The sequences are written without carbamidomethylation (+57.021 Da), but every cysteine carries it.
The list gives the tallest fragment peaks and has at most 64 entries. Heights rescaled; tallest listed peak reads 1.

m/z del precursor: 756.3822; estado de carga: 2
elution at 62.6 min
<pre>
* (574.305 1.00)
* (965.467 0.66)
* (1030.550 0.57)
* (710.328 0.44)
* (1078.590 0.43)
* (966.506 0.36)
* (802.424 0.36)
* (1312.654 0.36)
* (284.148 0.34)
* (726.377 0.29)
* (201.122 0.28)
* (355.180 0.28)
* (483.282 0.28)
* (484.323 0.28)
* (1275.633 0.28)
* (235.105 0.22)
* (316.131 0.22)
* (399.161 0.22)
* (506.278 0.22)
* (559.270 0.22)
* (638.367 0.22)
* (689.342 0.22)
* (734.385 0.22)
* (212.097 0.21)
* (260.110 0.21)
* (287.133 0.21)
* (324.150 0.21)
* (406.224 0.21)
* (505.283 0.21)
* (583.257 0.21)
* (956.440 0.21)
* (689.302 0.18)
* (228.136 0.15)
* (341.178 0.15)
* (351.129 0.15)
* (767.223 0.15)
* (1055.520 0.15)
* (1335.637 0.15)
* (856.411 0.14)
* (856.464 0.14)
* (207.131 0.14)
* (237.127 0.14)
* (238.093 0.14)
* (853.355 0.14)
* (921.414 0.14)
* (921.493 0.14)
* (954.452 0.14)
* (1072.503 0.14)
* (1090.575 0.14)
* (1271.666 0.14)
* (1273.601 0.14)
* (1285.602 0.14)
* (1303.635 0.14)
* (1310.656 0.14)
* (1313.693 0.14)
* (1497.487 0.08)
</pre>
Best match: AQSFIYIDPAQMK [confident, 99%]
Modified residues: none
Formula: C69H106N16O20S
Calculated mass: 1510.7490 Da
Explained intensity: 21%
Cleavages seen: 6 of 12
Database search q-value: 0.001
Observed mass: 1510.750 Da
Order not shown by the fragments: A1-Q2, F4-I5, P9-K13
Matched peaks:
  287.133 b3
  574.305 y5
  689.342 y6
  802.424 y7
  965.467 y8
  1312.654 y11

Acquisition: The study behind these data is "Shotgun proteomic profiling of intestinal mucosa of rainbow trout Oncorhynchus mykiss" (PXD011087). The biological source of the sample is Oncorhynchus mykiss. Rainbow trout were bath-exposed to Yersinia ruckeri biotype 1 (CSF007-82) or biotype 2 (A7959-11), or mock-exposed to sterile broth, and the posterior intestinal mucosa was sampled to profile proteome changes. Pools of three fish form three biological replicates per group; these runs are the information-dependent acquisition runs at 3 days post exposure. Sample details: material: posterior intestinal mucosa; treatment: Yersinia ruckeri biotype 2 (A7959-11) bath exposure; time: 3 days post exposure; extract: FASP tryptic digest. The protease used was trypsin. Spectra from TripleTOF 5600.